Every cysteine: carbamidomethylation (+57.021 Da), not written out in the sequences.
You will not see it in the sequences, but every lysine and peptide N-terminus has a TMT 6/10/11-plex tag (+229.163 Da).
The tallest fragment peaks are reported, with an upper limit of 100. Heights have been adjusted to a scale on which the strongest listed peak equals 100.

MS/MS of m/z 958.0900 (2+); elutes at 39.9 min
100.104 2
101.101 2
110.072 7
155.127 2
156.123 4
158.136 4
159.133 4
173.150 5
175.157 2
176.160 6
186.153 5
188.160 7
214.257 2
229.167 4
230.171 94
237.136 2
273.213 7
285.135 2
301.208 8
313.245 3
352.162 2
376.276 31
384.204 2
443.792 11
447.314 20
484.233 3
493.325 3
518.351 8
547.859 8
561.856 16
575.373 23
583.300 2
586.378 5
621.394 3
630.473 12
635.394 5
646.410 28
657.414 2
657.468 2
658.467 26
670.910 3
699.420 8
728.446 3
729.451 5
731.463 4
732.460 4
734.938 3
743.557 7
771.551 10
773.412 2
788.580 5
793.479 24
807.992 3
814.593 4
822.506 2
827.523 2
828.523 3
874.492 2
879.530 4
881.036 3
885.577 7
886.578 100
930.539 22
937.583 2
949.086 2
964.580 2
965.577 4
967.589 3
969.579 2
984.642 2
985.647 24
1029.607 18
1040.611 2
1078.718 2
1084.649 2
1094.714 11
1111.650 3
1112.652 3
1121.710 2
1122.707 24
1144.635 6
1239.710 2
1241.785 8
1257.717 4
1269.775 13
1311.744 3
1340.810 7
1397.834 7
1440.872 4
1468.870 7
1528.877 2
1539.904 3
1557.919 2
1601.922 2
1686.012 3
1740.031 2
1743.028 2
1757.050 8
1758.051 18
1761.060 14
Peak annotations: {"110.072": "immonium H", "230.171": "intact tag", "237.136": "VH internal", "273.213": "a1", "285.135": "HF internal", "301.208": "b1", "352.162": "DVH internal", "376.276": "y1", "384.204": "VHF internal", "447.314": "y2", "518.351": "y3", "561.856": "b6^2", "575.373": "y4", "586.378": "KLD internal", "630.473": "a2", "635.394": "b7^2", "646.410": "y5", "658.467": "b2", "670.910": "b8^2", "699.420": "b9^2", "734.938": "b10^2", "743.557": "a3", "771.551": "b3", "793.479": "y6", "807.992": "y11^2", "886.578": "b4", "930.539": "y7", "949.086": "prec-18^2", "985.647": "b5", "1029.607": "y8", "1094.714": "a6", "1122.707": "b6", "1144.635": "y9", "1239.710": "y10-18", "1241.785": "a7", "1257.717": "y10", "1269.775": "b7", "1340.810": "b8", "1397.834": "b9", "1440.872": "a10", "1468.870": "b10", "1539.904": "b11"}
ID: AKLDVHFAGAAK
ID confidence: 99%
Chemical formula: C80[13C]12H150N19[15N]3O21 | Protein match: Filamin-C (Flnc, Q8VHX6) | Residues: 901-912 | Neutral mass: 1914.165 Da

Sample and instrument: Sample organism: Mus musculus. Experimental condition: material: skeletal muscle. Proteolytic enzyme: trypsin. The mass spectrometer was Q Exactive HF.